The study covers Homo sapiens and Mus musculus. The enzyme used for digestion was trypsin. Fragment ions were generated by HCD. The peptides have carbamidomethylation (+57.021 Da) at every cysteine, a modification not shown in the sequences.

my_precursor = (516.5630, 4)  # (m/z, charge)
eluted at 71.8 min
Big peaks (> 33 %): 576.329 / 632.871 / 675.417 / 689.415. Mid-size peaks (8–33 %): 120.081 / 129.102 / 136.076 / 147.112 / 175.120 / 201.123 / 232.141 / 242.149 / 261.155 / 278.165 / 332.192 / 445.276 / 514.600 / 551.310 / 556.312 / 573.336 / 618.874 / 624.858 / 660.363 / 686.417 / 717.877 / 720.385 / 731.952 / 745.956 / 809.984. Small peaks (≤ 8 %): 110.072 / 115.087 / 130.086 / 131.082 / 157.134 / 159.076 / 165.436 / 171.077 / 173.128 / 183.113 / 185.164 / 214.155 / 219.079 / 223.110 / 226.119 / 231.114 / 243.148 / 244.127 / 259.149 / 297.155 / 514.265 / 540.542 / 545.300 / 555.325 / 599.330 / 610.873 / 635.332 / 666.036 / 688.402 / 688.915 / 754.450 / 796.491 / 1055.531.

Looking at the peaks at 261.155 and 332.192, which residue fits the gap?
Between the peaks lies a gap of 71.037, matching alanine (A), for which the residue mass is 71.037.

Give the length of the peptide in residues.
The peptide is 18 residues long.

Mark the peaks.
129.102 y1-H2O; 130.086 y1-NH3; 131.082 y2^2; 147.112 y1; 173.128 a2; 183.113 b2-H2O; 201.123 b2; 214.155 int. LQ-CO; 242.149 int. LQ; 244.127 y2-NH3; 261.155 y2; 332.192 y3; 445.276 y4; 556.312 y5-NH3; 573.336 y5; 576.329 b10^2; 632.871 b11^2; 686.417 y6; 689.415 b12^2; 745.956 b13^2; 809.984 b14^2

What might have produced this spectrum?
- SLRPAVERLELLLQIANK [high, 99%]